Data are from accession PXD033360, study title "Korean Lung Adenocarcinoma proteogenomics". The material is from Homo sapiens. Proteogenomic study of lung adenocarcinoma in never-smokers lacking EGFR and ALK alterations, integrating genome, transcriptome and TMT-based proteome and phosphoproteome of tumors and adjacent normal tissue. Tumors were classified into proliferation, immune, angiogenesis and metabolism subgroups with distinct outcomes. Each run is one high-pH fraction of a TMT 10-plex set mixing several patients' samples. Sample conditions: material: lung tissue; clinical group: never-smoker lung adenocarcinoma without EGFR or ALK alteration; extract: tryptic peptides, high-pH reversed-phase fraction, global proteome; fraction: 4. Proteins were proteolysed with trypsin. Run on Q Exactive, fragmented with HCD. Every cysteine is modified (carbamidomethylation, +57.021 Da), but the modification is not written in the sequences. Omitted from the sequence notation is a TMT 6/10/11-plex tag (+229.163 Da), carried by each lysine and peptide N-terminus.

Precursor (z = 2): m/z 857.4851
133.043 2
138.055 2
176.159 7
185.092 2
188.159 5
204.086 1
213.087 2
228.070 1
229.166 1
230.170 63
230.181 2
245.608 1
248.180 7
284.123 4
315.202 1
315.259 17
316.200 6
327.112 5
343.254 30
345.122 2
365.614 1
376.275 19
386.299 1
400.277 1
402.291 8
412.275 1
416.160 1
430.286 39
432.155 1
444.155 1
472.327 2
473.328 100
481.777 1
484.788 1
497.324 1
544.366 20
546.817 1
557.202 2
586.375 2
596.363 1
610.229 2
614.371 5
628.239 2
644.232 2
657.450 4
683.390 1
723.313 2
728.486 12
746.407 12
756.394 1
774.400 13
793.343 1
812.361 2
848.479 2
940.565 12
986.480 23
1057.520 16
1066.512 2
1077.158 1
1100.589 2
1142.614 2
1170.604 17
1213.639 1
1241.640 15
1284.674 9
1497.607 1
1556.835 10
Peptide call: LSPSCPDALAPK
P(correct): 0.99
Molecular formula: C70[13C]8H130N16[15N]2O22S; Error: +1.1 ppm; Cleavages seen: 9 of 11; Measured neutral mass: 1712.956 Da; Order not shown by the fragments: P3-S4, P6-D7
Fragment ions:
133.043  immonium C(cam)
185.092  internal SP
213.087  internal PD
230.170  cleaved tag
284.123  internal PDA
315.259  a1
327.112  internal PSC-H2O
343.254  b1
345.122  internal PSC
376.275  y1
402.291  a2
412.275  b2-H2O
430.286  b2
432.155  internal SPSC
444.155  internal CPDA
473.328  y2
544.366  y3
557.202  internal PSCPD
586.375  a4
596.363  b4-H2O
614.371  b4
628.239  internal PSCPDA
657.450  y4
728.486  y5
746.407  a5
756.394  b5-H2O
774.400  b5
848.479  precursor-H2O++
940.565  y7
986.480  b7
1057.520  b8
1100.589  y8
1142.614  a9
1170.604  b9
1213.639  a10
1241.640  b10
1284.674  y10